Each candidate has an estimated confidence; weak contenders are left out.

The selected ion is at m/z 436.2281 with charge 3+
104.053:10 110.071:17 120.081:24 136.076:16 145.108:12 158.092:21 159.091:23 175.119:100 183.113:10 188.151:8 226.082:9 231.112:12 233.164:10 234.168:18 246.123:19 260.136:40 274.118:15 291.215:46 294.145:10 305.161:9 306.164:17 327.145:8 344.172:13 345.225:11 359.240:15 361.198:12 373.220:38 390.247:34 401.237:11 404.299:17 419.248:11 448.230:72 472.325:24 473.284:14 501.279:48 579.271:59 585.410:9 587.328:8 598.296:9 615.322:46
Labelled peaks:
y1 175.119
y2 361.198
y3 448.230
y4 579.271
b1 260.136
b2 373.220
b3 501.279
b4 615.322
y1-NH3 158.092
y2-NH3 344.172
b4-NH3 598.296
a2 345.225
a3 473.284
a4 587.328
SW-CO internal 246.123
SW internal 274.118
M immonium 104.053
W immonium 159.091
tag ion 145.108
Peptide matches:
1) (+144.10)-DLQNLMSWR | 99%
Modifications: an iTRAQ 4-plex tag on the N-terminus
Elemental formula: C54[13C]3H91N16[15N]O16S
Theoretical neutral mass: 1305.6621 Da
Cleavages seen: 8 of 8
Observed mass: 1305.662 Da
Order taken from the database: none

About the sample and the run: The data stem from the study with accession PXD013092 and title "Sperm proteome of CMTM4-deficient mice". Species of origin: Mus musculus. Experimental condition: material: sperm; itraq mix: Cmtm4 knockout and wild type. Peptides were generated by digestion with trypsin. Note that the instrument was Q Exactive.